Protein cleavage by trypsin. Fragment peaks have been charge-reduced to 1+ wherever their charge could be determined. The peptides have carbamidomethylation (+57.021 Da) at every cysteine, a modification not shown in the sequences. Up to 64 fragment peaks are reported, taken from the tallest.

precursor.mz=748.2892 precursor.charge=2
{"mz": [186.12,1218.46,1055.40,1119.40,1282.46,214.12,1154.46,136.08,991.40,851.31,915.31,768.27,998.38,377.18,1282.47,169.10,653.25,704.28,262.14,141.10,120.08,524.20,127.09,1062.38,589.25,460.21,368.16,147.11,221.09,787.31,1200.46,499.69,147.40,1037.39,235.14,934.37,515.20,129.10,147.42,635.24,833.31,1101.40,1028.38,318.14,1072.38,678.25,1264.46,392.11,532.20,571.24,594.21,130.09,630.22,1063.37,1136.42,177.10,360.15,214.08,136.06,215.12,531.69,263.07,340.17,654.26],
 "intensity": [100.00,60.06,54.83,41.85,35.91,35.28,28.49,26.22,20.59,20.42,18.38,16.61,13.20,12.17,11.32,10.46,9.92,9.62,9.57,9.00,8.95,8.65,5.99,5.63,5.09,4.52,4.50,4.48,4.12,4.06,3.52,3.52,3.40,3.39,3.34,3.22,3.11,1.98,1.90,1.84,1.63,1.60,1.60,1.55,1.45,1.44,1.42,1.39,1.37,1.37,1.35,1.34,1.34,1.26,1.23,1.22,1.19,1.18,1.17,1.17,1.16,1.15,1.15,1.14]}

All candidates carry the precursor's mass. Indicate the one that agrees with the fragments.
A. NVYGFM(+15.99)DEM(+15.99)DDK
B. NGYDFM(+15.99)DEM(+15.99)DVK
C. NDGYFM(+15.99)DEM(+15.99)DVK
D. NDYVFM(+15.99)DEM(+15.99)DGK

Choose A, NVYGFM(+15.99)DEM(+15.99)DDK. b and y ions matched: 11 for A, 1 for B, 1 for C and 1 for D.

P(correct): 99%
Ions assigned:
- a(2), 186.12
- y(10)-CH4SO, 1218.46
- y(9)-CH4SO, 1055.40
- y(10), 1282.46
- b(2), 214.12
- immonium Y, 136.08
- y(7)-CH4SO, 851.31
- y(7), 915.31
- y(6), 768.27
- y(8)-CH4SO, 998.38
- b(3), 377.18
- y(5), 653.25
- y(6)-CH4SO, 704.28
- y(2), 262.14
- immonium F, 120.08
- y(4), 524.20
- y(8), 1062.38
- y(5)-CH4SO, 589.25
- y(4)-CH4SO, 460.21
- internal-YGF, 368.16
- y(1), 147.11
- internal-YG, 221.09
- y(8)-CH4SO(2+), 499.69
- internal-YGFM(+15.99), 515.20
- y(1)-H2O, 129.10
- y(5)-H2O, 635.24
- b(9)-H2O, 1101.40
- internal-M(+15.99)DE, 392.11
- y(1)-NH3, 130.09
- b(3)-NH3, 360.15
- y(8)(2+), 531.69
- internal-M(+15.99)D, 263.07